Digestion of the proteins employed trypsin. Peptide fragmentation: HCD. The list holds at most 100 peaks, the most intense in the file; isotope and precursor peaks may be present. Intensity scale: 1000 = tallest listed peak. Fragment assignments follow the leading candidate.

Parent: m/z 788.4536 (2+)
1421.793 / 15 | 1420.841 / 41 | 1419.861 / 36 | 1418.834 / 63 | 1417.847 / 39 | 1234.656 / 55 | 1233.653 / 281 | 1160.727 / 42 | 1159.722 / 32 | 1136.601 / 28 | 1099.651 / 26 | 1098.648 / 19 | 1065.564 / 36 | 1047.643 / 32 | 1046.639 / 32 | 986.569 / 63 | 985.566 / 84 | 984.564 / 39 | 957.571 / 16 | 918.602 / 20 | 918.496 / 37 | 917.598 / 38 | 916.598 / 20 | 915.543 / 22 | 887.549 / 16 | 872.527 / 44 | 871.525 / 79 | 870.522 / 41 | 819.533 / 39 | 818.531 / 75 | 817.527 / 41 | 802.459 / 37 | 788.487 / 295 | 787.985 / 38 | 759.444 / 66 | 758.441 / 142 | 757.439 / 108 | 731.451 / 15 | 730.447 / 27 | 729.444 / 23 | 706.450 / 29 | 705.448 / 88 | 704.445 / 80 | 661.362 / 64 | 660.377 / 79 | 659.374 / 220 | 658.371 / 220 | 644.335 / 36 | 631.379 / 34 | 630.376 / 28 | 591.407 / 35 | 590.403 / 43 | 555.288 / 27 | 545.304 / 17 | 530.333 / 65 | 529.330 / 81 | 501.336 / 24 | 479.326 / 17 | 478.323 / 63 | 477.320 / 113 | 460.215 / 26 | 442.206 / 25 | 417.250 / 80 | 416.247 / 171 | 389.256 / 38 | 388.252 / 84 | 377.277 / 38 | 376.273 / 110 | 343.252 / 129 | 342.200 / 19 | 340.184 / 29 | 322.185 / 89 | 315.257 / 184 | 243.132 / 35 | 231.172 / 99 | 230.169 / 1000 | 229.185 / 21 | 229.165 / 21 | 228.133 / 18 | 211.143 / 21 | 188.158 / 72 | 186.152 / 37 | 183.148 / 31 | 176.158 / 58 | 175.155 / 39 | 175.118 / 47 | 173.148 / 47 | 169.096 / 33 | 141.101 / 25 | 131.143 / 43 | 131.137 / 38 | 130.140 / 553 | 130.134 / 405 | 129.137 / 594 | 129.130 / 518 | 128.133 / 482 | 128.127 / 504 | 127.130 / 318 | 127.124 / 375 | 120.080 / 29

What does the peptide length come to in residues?
Length: 12 residues.

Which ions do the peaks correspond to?
- 175.118: y1 +R
- 322.185: y2 +F
- 661.362: y5 +PIE
- 918.496: y8 +GSI
- 1065.564: y9 +F
- 1136.601: y10 +A
- 1233.653: y11 +P
- 343.252: b1 +[TMT6plex]-I
- 802.459: b6
- 915.543: b7 +I
- 644.335: y5-NH3
- 315.257: a1
- 887.549: a7
- 340.184: int(PIE)
- 460.215: int(PAFGS)
- 120.080: F immonium
- 230.169: intact tag
- 127.124: reporter
- 127.130: reporter
- 128.127: reporter
- 128.133: reporter
- 129.130: reporter
- 129.137: reporter
- 130.134: reporter
- 130.140: reporter
- 131.137: reporter
- 131.143: reporter
- 231.172: intact tag isotope
- 1234.656: y11 isotope

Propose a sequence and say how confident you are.
[TMT6plex]-IPAFGSIPIEFR - confident
Probable second peptide in the scan: [TMT6plex]-WLEVINITK[TMT6plex]/2 at m/z 787.48, with y1 376.273, y2 477.320, b2 529.330, y3 590.403, b3 658.371, y4 704.445, b4 757.439, y5 817.527, b5 870.522, y6 916.598, b6 984.564